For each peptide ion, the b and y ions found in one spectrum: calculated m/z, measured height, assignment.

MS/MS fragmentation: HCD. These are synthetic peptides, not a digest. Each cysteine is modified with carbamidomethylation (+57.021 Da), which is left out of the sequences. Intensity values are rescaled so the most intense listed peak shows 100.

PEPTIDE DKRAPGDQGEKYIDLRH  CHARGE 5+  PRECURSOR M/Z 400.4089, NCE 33
156.077   100 (y1)
156.593   1 (y2^2)
200.619   2 (b3^2)
213.135   64 (y3^2)
236.137   2 (b4^2)
244.129   1 (b2)
312.178   14 (y2)
313.174   7 (b6^2)
370.688   15 (b7^2)
400.230   17 (b3)
408.722   3 (y6^2)
425.262   13 (y3)
434.717   2 (b8^2)
449.221   2 (b12^3)
463.228   2 (b9^2)
471.267   3 (b4)
472.769   2 (y7^2)
527.749   3 (b10^2)
540.289   15 (y4)
565.801   1 (y9^2)
591.797   2 (b11^2)
625.342   3 (b6)
653.373   6 (y5)
673.328   2 (b12^2)
740.369   5 (b7)
816.436   3 (y6)
1054.491   2 (b10)

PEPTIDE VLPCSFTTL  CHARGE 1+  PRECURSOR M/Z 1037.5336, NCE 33
213.160   13 (b2)
233.150   13 (y2)
310.213   3 (b3)
334.197   9 (y3)
470.243   3 (b4)
481.266   2 (y4)
568.298   3 (y5)
704.344   7 (b6)
728.328   4 (y6)
805.391   2 (b7)
825.381   100 (y7)
906.439   1 (b8)
938.465   5 (y8)

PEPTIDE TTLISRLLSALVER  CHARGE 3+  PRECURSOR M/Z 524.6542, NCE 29
202.119   1 (y3^2)
203.103   20 (b2)
258.661   1 (y4^2)
294.179   1 (y5^2)
304.162   2 (y2)
316.187   3 (b3)
336.706   2 (b6^2)
337.695   1 (y6^2)
393.248   2 (b7^2)
394.237   1 (y7^2)
403.230   6 (y3)
429.271   1 (b4)
449.790   1 (b8^2)
493.306   1 (b9^2)
516.314   6 (y4)
528.824   3 (b10^2)
528.830   3 (y9^2)
572.346   30 (y10^2)
585.366   1 (b11^2)
587.351   4 (y5)
628.888   55 (y11^2)
672.404   1 (b6)
674.383   13 (y6)
685.430   100 (y12^2)
735.954   9 (y13^2)
785.488   3 (b7)
787.467   1 (y7)
898.572   1 (b8)
900.551   1 (y8)
985.604   1 (b9)
1056.641   1 (b10)
1056.652   1 (y9)

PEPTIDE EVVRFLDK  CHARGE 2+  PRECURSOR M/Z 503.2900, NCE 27
147.113   79 (y1)
229.118   26 (b2)
262.140   58 (y2)
316.182   1 (b5^2)
328.187   1 (b3)
339.700   2 (y5^2)
375.224   7 (y3)
389.235   12 (y6^2)
438.769   27 (y7^2)
484.288   11 (b4)
522.292   12 (y4)
631.356   18 (b5)
678.393   16 (y5)
744.440   40 (b6)
777.462   48 (y6)
859.467   100 (b7)
876.530   6 (y7)

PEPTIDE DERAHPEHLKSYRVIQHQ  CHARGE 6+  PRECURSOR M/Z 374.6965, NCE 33
147.076   100 (y1)
245.077   4 (b2)
284.135   36 (y2)
305.141   27 (b5^2)
401.178   24 (b3)
412.194   22 (y3)
418.188   13 (b7^2)
470.265   9 (y11^3)
472.215   15 (b4)
486.718   26 (b8^2)
515.775   21 (y8^2)
540.606   12 (b13^3)
543.260   6 (b9^2)
573.629   7 (b14^3)
579.823   13 (y9^2)
609.274   37 (b5)
611.324   6 (b15^3)
835.369   17 (b7)

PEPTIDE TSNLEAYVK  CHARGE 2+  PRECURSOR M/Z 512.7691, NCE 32
147.113   26 (y1)
189.087   89 (b2)
246.181   23 (y2)
303.130   16 (b3)
409.245   25 (y3)
416.214   5 (b4)
480.282   52 (y4)
545.257   3 (b5)
609.324   73 (y5)
722.408   55 (y6)
836.451   100 (y7)
923.483   33 (y8)

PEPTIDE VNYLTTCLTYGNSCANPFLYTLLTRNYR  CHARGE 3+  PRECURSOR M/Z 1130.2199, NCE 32
175.119   12 (y1)
214.119   100 (b2)
338.182   3 (y2)
377.182   77 (b3)
411.733   3 (y6^2)
452.225   2 (y3)
468.275   4 (y7^2)
490.266   8 (b4)
518.799   3 (y8^2)
591.314   7 (b5)
600.330   13 (y9^2)
656.872   6 (y10^2)
692.361   6 (b6)
778.933   15 (y12^2)
835.954   6 (y13^2)
871.473   6 (y14^2)
951.488   11 (y15^2)
995.004   14 (y16^2)
1052.026   15 (y17^2)
1080.536   83 (y18^2)
1162.068   49 (y19^2)
1212.592   74 (y20^2)
1269.134   39 (y21^2)
1349.149   36 (y22^2)
1399.673   60 (y23^2)
1400.651   41 (b12)
1450.197   62 (y24^2)
1506.739   17 (y25^2)
1588.271   7 (y26^2)